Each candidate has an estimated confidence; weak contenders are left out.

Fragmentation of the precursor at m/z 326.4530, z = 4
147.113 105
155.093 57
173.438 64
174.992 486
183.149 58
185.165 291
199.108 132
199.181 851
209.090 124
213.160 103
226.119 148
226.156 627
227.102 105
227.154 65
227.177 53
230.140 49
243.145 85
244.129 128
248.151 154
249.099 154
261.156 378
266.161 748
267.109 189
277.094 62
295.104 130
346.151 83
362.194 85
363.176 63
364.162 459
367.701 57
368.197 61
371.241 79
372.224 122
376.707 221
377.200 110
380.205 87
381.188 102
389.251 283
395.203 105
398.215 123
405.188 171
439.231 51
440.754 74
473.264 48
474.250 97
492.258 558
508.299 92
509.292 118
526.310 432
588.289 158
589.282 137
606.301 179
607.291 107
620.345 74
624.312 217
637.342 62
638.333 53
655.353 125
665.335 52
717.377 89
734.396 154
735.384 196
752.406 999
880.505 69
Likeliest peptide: VLLPKPEHKNK
Certainty: secure, 99%
Chemical formula: C60H103N17O15
Error: +0.7 ppm
Explained intensity: 48%
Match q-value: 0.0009
Organism: Clostridioides difficile
Order not shown by the fragments: V1-L2, L3-P4
Peaks accounted for:
- y1, 147.113
- y2, 261.156
- y3, 389.251
- y4, 526.310
- y5, 655.353
- y6, 752.406
- y6++, 376.707
- y7, 880.505
- y7++, 440.754
- b2, 213.160
- y2-H2O, 243.145
- y2-NH3, 244.129
- y3-H2O, 371.241
- y3-NH3, 372.224
- y4-H2O, 508.299
- y5-H2O, 637.342
- y5-NH3, 638.333
- y6-H2O, 734.396
- y6-NH3, 735.384
- y6-H2O++, 367.701
- y6-NH3++, 368.197
- a2, 185.165
- int(PEH-H2O), 346.151
- int(PEH), 364.162
- int(HKN), 380.205
- int(EHK), 395.203
- int(KPEH), 492.258
- int(PEHKN), 606.301

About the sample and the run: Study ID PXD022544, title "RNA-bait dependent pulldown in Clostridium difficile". Taxonomy: Clostridioides difficile 630. Recorded for this sample: strain: 630; material: cell lysate; extract: RNA-bait pull-down eluate (streptavidin beads). The enzyme used for digestion was trypsin. Instrument = Orbitrap Fusion; fragmentation = HCD.